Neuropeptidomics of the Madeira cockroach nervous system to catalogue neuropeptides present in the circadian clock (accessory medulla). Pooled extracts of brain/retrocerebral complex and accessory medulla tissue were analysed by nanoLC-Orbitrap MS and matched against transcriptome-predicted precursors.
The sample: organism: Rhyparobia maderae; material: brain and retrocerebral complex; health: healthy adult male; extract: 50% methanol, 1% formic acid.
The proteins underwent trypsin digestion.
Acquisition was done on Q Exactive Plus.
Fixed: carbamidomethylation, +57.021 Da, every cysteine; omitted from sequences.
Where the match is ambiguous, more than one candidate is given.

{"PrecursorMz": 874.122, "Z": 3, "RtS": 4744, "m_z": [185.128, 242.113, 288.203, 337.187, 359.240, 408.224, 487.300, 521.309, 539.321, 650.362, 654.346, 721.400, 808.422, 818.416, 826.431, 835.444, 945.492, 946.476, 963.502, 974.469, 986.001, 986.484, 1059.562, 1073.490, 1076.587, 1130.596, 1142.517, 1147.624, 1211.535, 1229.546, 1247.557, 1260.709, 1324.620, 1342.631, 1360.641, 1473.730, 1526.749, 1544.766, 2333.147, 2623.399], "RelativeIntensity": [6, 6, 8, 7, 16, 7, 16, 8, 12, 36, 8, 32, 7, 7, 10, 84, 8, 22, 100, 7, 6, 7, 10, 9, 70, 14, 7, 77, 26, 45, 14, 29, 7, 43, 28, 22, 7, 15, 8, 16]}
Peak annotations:
- 288.203: y2 +IR
- 359.240: y3 +A
- 487.300: y4 +Q
- 650.362: y5 +Y
- 721.400: y6 +A
- 835.444: y7 +N
- 963.502: y8 +Q
- 1076.587: y9 +L
- 1147.624: y10 +A
- 1260.709: y11 +L
- 242.113: b3 +GPS
- 539.321: b6 +IAL
- 654.346: b7 +D
- 826.431: b9 +TA
- 1073.490: b11 +CS
- 1247.557: b13 +SS
- 1360.641: b14 +L
- 1473.730: b15 +L
- 1544.766: b16 +A
- 2333.147: b23
- 818.416: y7-NH3
- 946.476: y8-NH3
- 1059.562: y9-NH3
- 1130.596: y10-NH3
- 337.187: b4-H2O
- 408.224: b5-H2O
- 521.309: b6-H2O
- 808.422: b9-H2O
- 1142.517: b12-H2O
- 1229.546: b13-H2O
- 1342.631: b14-H2O
- 1526.749: b16-H2O
- 185.128: internal IA
Rank 1: GPSIALDTACSSSLLALQNAYQAIR
Estimated confidence: 99%
Alternatives: n/a
PTMs: only the fixed ones | Chemical formula: C112H186N32O38S | Share of listed intensity explained: 91% | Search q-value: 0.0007 | Neutral mass: 2619.344 Da